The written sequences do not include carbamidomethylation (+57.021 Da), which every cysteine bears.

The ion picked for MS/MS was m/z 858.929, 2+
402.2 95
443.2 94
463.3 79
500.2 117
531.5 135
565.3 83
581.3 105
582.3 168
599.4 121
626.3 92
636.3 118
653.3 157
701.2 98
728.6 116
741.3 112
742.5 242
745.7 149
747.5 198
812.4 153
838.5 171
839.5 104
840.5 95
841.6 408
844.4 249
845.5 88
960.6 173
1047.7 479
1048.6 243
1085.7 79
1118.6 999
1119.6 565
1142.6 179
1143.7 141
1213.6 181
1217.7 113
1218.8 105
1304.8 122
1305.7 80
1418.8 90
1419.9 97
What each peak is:
| m/z | ion |
|---|---|
| 402.2 | y3 |
| 531.5 | y4 |
| 747.5 | y6 |
| 960.6 | y8 |
| 1047.7 | y9 |
| 1118.6 | y10 |
| 1217.7 | y11 |
| 1304.8 | y12 |
| 1418.8 | y13 |
| 745.7 | y14++ |
| 500.2 | b5 |
| 599.4 | b6 |
| 844.4 | y7-NH3 |
| 581.3 | b6-H2O |
| 582.3 | b6-NH3 |
| 653.3 | b7-NH3 |
| 838.5 | b9-H2O |
| 845.5 | y7-NH3 iso1 |
| 1048.6 | y9 iso1 |
| 1119.6 | y10 iso1 |
| 1218.8 | y11 iso1 |
| 1305.7 | y12 iso1 |
| 1419.9 | y13 iso1 |
Peptide call: NLANSVASVNSEEINR
Confidence in the match: confident
Other possibilities: -
Modified residues: none
Chemical formula: C69H117N23O28
Theoretical neutral mass: 1715.8438 Da
Explained intensity: 67%
Bonds covered: 10 of 15
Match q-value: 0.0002
Taxon: Myxococcus xanthus
Order taken from the database: N1-L2, V9-N10, S11-E12, I14-R16

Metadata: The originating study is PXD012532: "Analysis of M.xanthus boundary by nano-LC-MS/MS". The biological source of the sample is Myxococcus xanthus DK 1622. Colony cells at interaction zone scraped from CTT agar, sonicated in PBS, reduced/alkylated, filter desalted, trypsin in-solution digest, ZipTip C18; nano-LC C18 (Reprosil) 120 min gradient, LTQ Orbitrap Velos Pro, DDA top10 CID. Sample details: strain: DK1622; material: colony cells from interaction zone; medium: CTT agar (1.5%); pairing: wild type with wild type (non-boundary); genotype: wild type. Peptides were generated by digestion with trypsin. Tandem mass spectra were obtained on LTQ Orbitrap Velos by means of CID fragmentation. The fragment scans are low resolution (about ±0.5 m/z).